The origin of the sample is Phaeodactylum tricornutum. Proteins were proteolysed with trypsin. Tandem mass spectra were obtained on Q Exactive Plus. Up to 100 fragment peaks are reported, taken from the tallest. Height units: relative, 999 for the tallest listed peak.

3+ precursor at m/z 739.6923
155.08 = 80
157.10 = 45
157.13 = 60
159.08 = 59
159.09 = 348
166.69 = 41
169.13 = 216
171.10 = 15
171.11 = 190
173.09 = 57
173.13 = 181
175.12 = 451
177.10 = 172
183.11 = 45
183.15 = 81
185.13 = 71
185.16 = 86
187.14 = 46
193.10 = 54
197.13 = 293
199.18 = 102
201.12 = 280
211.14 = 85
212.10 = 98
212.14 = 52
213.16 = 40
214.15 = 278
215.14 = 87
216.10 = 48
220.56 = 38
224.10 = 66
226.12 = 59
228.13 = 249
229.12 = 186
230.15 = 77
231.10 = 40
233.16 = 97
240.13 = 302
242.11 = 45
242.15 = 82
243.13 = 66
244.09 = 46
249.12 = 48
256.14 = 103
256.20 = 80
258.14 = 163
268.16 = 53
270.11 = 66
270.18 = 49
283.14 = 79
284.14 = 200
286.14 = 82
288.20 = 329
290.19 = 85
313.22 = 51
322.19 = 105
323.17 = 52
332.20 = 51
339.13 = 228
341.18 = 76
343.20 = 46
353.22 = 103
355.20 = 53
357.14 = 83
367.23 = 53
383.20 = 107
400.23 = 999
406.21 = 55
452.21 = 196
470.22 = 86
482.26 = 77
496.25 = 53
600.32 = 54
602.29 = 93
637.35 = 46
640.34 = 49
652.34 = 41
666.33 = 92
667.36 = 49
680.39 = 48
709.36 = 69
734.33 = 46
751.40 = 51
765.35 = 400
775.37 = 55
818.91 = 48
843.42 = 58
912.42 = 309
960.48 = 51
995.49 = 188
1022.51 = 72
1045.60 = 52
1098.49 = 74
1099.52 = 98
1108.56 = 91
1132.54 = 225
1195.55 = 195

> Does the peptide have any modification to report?
No, none to report.

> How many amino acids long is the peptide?
Peptide length = 20 residues.

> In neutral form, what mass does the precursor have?
Take the m/z, subtract 1.00728, multiply what remains by 3, and you get 2216.055 Da.

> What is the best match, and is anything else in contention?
{"DPGSIPVVADAPWFYSDPQR": "99%"}

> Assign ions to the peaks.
{"immonium W": 159.09, "y1": 175.12, "int(GSI-H2O)": 240.13, "a3": 242.11, "y4-H2O^2+": 249.12, "int(GSI)": 258.14, "b3": 270.11, "int(VVA)": 270.18, "int(VAD)": 286.14, "b4-H2O": 339.13, "int(PGSI)": 355.20, "b4": 357.14, "int(PVVA)": 367.23, "y3-NH3": 383.20, "y3": 400.23, "b5-H2O": 452.21, "b5": 470.22, "int(PVVAD)": 482.26, "y5": 602.29, "y6": 765.35, "y7": 912.42, "b11": 1022.51, "y8": 1098.49, "y9": 1195.55}

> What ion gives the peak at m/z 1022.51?
Ion: b11. m/z: 1022.51. Corresponds to the first 11 residues (DPGSIPVVADA), charge 1+.

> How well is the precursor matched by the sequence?
Calc. m/z 739.6919, error +0.6 ppm.